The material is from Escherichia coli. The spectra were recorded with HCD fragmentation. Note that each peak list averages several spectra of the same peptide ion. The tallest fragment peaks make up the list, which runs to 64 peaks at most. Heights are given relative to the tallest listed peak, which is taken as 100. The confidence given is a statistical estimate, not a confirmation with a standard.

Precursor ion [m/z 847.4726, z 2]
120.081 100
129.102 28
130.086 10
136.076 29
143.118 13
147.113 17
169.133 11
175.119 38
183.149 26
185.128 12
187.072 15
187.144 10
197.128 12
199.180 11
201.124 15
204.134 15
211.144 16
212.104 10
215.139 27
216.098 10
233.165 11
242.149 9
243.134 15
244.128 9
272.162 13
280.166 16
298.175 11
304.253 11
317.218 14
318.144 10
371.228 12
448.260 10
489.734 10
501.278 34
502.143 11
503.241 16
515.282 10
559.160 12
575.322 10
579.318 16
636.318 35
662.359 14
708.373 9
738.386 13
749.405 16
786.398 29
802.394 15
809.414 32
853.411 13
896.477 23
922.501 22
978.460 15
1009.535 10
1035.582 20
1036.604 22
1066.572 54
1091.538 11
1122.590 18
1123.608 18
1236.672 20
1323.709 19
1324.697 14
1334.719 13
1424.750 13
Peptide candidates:
- VGITSGIGLFIGMMGLK - near certain, 99%
Modifications: none; Chemical formula: C77H132N18O20S2; Order not fixed by the main ion series: V1-I3, G12-M13, G15-L16
Interpreted peaks:
- F immonium, 120.081
- a2, 129.102
- y1-NH3, 130.086
- y1, 147.113
- internal-GIT, 272.162
- y3, 317.218
- b4, 371.228
- y4, 448.260
- b6, 515.282
- y6, 636.318
- y13++, 662.359
- y7, 749.405
- y8, 896.477
- y9, 1009.535
- y10, 1066.572
- y12, 1236.672
- y13, 1323.709
- y13 iso1, 1324.697
- y14, 1424.750